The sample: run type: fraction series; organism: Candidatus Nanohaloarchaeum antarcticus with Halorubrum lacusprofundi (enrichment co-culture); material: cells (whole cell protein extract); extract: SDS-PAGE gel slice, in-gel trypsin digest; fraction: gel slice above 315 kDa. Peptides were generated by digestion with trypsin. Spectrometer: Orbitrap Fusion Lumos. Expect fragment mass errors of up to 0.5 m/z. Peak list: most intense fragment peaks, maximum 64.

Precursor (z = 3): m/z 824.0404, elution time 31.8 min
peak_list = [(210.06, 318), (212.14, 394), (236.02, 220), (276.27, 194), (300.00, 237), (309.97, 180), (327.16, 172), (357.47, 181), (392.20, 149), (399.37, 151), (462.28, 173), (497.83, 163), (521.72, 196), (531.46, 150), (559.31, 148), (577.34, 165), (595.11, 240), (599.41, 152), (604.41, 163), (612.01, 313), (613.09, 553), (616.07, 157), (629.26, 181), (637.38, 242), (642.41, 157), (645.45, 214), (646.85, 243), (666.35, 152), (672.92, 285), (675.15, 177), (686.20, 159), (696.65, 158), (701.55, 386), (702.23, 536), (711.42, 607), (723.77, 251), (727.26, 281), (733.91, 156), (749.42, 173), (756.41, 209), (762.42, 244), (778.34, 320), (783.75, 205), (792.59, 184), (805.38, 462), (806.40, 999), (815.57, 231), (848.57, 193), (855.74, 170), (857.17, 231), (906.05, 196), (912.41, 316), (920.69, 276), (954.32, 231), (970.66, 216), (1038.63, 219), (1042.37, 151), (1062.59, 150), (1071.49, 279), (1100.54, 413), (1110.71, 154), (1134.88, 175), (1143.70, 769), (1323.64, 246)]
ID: ALSGSDVQEMEGLDGKEFDADTR [99%]
PTMs: none | Elemental formula: C101H160N28O42S | Theoretical neutral mass: 2469.0966 Da | Intensity explained: 20% | Bond coverage: 12 of 22 | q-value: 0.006 | Observed mass: 2469.099 Da
Assigned peaks:
| m/z | ion |
|---|---|
| 276.27 | y_2+ |
| 462.28 | y_4+ |
| 559.31 | y_5-H2O+ |
| 577.34 | y_5+ |
| 727.26 | y_13++ |
| 733.91 | y_20+++ |
| 792.59 | y_14++ |
| 857.17 | y_15++ |
| 970.66 | y_17++ |
| 1038.63 | y_9+ |
| 1071.49 | y_19++ |
| 1143.70 | y_21++ |
| 1323.64 | y_12+ |